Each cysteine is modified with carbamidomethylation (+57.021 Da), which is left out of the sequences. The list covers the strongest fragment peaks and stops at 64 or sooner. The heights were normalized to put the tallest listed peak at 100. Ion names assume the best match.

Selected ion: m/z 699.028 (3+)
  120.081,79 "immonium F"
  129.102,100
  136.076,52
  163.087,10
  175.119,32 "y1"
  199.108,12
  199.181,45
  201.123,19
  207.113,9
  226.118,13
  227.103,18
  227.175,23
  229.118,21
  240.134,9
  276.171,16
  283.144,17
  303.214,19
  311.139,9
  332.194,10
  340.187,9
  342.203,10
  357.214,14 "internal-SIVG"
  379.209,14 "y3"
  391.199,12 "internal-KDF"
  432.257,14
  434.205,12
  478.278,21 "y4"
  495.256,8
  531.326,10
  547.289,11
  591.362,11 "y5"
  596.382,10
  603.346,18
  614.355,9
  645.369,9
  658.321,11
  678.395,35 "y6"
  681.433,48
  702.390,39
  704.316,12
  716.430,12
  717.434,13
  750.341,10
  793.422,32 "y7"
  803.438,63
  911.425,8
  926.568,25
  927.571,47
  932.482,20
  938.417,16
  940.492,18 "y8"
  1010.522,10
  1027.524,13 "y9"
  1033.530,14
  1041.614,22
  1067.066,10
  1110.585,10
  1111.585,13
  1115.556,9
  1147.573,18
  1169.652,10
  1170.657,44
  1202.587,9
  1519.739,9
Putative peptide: KLNKDFFSSSFDSIVGFR with an M+1 precursor
Match probability: 80%
Not ruled out: KLN(deam)KDFFSSSFDSIVGFR [5%]
Observed mass: 2094.062 Da (M+1 peak)

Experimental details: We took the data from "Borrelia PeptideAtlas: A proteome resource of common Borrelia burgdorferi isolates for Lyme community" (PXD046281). The sample was prepared from Borreliella burgdorferi.